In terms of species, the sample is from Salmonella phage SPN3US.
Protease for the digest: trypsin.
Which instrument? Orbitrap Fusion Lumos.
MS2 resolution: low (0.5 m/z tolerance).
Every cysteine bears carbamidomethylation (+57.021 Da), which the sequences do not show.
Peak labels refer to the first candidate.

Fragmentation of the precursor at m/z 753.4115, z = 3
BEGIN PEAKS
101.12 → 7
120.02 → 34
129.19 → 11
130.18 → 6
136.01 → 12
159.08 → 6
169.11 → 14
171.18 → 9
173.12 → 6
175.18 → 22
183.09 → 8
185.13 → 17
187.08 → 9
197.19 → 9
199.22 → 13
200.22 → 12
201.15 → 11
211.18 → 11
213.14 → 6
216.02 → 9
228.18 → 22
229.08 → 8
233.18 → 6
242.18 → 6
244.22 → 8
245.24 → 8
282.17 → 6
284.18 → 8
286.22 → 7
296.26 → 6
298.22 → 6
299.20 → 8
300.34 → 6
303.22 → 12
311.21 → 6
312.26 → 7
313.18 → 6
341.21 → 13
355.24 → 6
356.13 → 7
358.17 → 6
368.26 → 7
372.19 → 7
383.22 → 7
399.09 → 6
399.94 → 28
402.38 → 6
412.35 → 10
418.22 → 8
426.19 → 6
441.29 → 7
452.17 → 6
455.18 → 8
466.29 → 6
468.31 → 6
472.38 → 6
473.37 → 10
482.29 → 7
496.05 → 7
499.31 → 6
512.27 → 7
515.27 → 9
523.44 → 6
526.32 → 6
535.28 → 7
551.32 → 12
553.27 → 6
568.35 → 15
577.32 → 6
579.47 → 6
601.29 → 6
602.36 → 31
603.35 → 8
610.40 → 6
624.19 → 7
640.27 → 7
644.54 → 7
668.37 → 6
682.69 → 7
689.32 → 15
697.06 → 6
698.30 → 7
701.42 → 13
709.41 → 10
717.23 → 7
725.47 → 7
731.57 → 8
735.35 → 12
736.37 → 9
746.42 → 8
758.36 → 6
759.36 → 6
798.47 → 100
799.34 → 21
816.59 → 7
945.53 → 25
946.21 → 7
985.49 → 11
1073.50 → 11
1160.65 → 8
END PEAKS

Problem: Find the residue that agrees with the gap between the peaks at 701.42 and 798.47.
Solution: They sit 97.05 apart, and that matches proline (P) (residue mass 97.05).

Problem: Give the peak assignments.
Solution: y1 175.18; y2 303.22; y3 402.38; y4 515.27; y5 602.36; y6 701.42; y7 798.47; y7²⁺ 399.94; y8 945.53; y8²⁺ 473.37; y10 1160.65; b2 228.18; b3 341.21; b3²⁺ 171.18; b4 412.35; b6 568.35; b11 985.49; b2-NH3 211.18; b6-NH3 551.32; y9 or y21²⁺ 1073.50; immonium F 120.02; y5+i 603.35

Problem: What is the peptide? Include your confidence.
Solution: LNLAGVSGSADLSQFPVSLVQR, 99%

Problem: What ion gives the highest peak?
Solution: It is y7 at m/z 798.47: the last 7 residues (PVSLVQR), charge 1+.

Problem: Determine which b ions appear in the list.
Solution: b2, b3, b4, b6 and b11.

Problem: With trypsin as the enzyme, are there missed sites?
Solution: No missed cleavages.

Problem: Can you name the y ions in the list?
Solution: y1, y2, y3, y4, y5, y6, y7, y8 and y10.